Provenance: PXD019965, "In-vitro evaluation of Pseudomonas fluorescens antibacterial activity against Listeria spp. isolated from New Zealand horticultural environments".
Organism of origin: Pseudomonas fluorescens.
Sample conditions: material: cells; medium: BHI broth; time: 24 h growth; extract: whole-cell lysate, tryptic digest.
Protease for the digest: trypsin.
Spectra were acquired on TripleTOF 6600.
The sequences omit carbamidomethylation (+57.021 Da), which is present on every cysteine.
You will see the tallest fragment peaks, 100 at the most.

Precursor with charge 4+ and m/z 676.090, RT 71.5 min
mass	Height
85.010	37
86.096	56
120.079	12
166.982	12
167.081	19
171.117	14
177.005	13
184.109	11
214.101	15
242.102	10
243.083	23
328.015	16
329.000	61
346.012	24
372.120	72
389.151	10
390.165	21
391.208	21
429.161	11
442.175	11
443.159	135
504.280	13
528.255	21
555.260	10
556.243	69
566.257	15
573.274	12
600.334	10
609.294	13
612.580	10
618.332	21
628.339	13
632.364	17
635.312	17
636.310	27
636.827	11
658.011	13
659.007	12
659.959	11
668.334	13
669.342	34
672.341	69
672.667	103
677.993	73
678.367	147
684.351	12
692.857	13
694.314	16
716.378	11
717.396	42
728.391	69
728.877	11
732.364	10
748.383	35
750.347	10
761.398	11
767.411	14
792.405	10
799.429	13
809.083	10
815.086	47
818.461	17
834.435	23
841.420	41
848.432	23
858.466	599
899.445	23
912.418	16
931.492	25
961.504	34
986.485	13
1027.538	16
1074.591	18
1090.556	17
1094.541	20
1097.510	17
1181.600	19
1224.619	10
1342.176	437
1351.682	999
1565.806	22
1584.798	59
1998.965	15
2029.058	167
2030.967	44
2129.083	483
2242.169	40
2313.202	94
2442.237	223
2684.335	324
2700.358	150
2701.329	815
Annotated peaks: 632.364 -> y(6), 858.466 -> y(8), 672.667 -> y(18)(3+), 2129.083 -> y(19), 2242.169 -> y(20), 2313.202 -> y(21), 2442.237 -> y(22), 389.151 -> b(3), 573.274 -> b(5), 1565.806 -> y(14)-NH3, 899.445 -> y(16)-NH3(2+), 1998.965 -> y(18)-NH3, 243.083 -> b(2)-NH3, 372.120 -> b(3)-NH3, 442.175 -> b(4)-H2O, 443.159 -> b(4)-NH3, 555.260 -> b(5)-H2O, 556.243 -> b(5)-NH3, 668.334 -> b(6)-H2O, 2701.329 -> precursor, 86.096 -> imm(L/I)
Plausible peptides:
- QMEAIINSMTPAERRDPELISGSR: 0.90
Modifications: none
Chemical formula: C111H189N35O39S2
Calculated monoisotopic mass: 2700.3323 Da
Intensity explained: 44%
Bond coverage: 7 of 23
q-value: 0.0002
From protein: Signal recognition particle protein (ffh, A0AAE2A737)